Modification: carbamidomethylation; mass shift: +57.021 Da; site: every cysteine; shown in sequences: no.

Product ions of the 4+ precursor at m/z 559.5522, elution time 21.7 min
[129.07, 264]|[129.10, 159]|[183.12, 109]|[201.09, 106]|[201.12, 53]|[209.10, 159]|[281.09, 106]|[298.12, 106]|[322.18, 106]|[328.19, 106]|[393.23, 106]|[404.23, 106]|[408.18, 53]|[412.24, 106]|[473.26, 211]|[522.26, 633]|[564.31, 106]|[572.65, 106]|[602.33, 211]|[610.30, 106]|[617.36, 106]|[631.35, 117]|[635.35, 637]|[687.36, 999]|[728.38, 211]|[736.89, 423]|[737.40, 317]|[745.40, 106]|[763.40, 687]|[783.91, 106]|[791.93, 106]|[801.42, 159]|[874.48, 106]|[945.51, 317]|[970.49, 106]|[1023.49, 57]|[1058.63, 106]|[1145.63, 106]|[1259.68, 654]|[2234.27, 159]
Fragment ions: 687.36 is y13^2+, 763.40 is b7, 1259.68 is y12, 635.35 is b6, 522.26 is b5, 736.89 is y14^2+, 945.51 is y8, 473.26 is y8^2+, 728.38 is y14-NH3^2+, 129.10 is y1-H2O, 209.10 is b2, 631.35 is y5, 201.09 is internal-AE, 322.18 is b3, 393.23 is b4, 404.23 is y3, 564.31 is y10-H2O^2+, 745.40 is b7-H2O, 791.93 is y15-H2O^2+, 874.48 is y7, 1145.63 is y10, 201.12 is y2-NH3
First choice: AHLAEIQVNGGSIADKVQWAK, 99%
PTMs: none; Calculated mass: 2234.1808 Da; Intensity explained: 72%; Backbone bonds with an ion: 13 of 20; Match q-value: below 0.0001; Precursor neutral mass: 2234.180 Da; Residues the ladder does not order: A1-H2, S12-I13, D15-K16, V17-Q18, W19-K21

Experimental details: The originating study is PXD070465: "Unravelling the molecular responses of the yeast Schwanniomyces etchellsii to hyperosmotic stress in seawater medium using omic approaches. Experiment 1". Experimental condition: organism: Schwanniomyces etchellsii; strain: CECT 11406; material: yeast cells. Enzymatic digestion was performed using trypsin. Tandem mass spectra were obtained on TripleTOF 6600+.